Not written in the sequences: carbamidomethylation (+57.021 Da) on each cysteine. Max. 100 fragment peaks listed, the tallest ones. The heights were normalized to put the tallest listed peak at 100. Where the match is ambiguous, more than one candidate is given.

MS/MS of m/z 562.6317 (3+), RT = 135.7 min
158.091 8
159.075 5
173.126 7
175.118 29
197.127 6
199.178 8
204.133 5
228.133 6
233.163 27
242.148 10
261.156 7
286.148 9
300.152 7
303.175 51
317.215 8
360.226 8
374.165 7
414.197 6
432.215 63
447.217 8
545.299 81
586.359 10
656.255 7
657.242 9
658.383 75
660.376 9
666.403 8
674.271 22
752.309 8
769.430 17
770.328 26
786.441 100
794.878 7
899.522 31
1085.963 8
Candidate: ASNTGENLLQLLEQR
Confidence: 99%
Modified residues: none | Chemical formula: C70H120N22O26 | Theoretical neutral mass: 1684.8744 Da | Precursor error: -0.7 ppm | Explained intensity: 78% | Bonds covered: 10 of 14 | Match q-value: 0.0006 | Observed mass: 1684.873 Da | Order not shown by the fragments: A1-S2, N3-T4, G5-N7
Peak annotations: y1 (175.118); y2 (303.175); y3 (432.215); y4 (545.299); y5 (658.383); y6 (786.441); y7 (899.522); b2 (159.075); b4 (374.165); b7 (674.271); y1-NH3 (158.091); y2-NH3 (286.148); b7-H2O (656.255); b7-NH3 (657.242); b8-NH3 (770.328); int(NL) (228.133); int(LQ) (242.148); int(GENL) (414.197)

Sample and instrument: Protein digestion was performed with trypsin. Instrument used: Q Exactive.